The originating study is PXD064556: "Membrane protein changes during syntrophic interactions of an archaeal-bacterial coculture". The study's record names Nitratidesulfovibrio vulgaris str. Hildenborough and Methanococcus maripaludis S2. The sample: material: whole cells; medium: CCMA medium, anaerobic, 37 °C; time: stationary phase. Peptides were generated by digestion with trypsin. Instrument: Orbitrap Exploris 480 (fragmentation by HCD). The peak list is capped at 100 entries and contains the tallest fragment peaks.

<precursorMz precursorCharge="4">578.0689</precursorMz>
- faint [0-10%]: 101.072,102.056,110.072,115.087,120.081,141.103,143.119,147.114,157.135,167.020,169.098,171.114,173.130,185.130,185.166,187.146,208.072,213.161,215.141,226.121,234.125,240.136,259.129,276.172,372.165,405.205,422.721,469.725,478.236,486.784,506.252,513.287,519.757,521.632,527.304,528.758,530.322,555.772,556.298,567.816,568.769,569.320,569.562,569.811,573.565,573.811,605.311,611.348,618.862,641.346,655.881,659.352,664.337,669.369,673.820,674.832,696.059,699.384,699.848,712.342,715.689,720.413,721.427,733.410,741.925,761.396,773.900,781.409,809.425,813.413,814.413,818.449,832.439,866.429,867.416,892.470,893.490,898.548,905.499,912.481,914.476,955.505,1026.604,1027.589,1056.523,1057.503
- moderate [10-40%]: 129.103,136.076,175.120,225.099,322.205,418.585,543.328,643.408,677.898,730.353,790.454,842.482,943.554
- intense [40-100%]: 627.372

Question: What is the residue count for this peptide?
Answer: The peptide is 21 residues long.

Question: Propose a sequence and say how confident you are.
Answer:
#1 SHFKETPQTPALTLDIGAARR (prob. 99%)

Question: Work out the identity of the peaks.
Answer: 101.072 Imm-Q | 102.056 Imm-E | 110.072 Imm-H | 120.081 Imm-F | 141.103 internal PA-CO | 143.119 internal IG-CO | 157.135 internal AL-CO | 169.098 internal PA | 171.114 internal IG | 175.120 y1+ | 185.130 internal AL | 215.141 y6+++ | 225.099 b2+ | 226.121 internal PQ | 276.172 internal FK | 322.205 y6++ | 372.165 b3+ | 405.205 b7-H2O++ | 418.585 y12+++ | 469.725 b8-NH3++ | 478.236 b8++ | 486.784 y9++ | 513.287 y5-NH3+ | 519.757 b9-H2O++ | 527.304 y15+++ | 528.758 b9++ | 530.322 y5+ | 543.328 y10++ | 568.769 b10-NH3++ | 573.565 precursor-H2O++++ | 573.811 precursor-NH3++++ | 618.862 y12-NH3++ | 627.372 y12++ | 643.408 y6+ | 677.898 y13++ | 712.342 b6-H2O+ | 730.353 b6+ | 733.410 y14-NH3++ | 741.925 y14++ | 790.454 y15++ | 905.499 y17++ | 1056.523 b9+

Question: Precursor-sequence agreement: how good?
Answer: Compared with the calculated m/z (578.0645), the error amounts to +7.7 ppm.

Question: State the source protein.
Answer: Uncharacterized protein (DVU_2556, Q728P7, Nitratidesulfovibrio vulgaris), residues 2 to 22.

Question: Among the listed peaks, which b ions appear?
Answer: b2, b3, b6, b8 and b9.

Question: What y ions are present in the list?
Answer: y1, y5, y6, y9, y10, y12, y13, y14, y15 and y17.